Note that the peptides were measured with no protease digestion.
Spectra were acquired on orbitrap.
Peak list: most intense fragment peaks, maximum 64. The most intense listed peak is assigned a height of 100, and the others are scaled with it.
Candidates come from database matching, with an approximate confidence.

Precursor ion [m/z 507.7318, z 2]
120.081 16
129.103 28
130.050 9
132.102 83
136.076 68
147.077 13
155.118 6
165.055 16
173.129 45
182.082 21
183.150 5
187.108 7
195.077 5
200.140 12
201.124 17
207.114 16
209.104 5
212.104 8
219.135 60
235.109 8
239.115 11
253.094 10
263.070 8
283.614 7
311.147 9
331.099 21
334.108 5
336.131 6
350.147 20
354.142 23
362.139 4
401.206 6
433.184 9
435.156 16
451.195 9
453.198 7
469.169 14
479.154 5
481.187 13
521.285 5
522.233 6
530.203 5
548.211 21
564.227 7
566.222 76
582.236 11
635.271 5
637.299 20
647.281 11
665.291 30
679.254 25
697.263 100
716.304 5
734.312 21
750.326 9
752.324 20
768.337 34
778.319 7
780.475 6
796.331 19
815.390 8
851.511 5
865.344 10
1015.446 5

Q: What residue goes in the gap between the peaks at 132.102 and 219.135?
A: Peak-to-peak difference 87.033; matches serine (S), residue mass 87.032.

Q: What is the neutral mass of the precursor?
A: Mass (neutral) 1013.449 Da, computed as (m/z − 1.00728) × 2.

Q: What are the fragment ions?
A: [(132.102, "y1 +L"), (219.135, "y2 +S"), (481.187, "b4"), (582.236, "b5 +T"), (697.263, "b6 +D"), (796.331, "b7 +V"), (201.124, "y2-18"), (564.227, "b5-18"), (679.254, "b6-18"), (778.319, "b7-18"), (433.184, "b8-18^2"), (768.337, "a7"), (336.131, "int DHT-18"), (350.147, "int PDH"), (354.142, "int DHT"), (451.195, "int PDHT"), (469.169, "int DHTD"), (566.222, "int PDHTD"), (665.291, "int PDHTDV")]

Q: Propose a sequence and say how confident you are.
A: MPDHTDVSL (98%)

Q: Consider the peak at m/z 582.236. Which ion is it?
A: The signal at m/z 582.236 corresponds to b5, namely the first 5 residues (MPDHT), charge 1+.

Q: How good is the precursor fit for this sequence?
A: That is an error of +0.2 ppm, since the calculated m/z is 507.7317.

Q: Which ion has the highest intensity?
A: The ion at m/z 697.263 is b6, corresponding to the first 6 residues (MPDHTD), charge 1+.

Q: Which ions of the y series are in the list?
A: y1 and y2.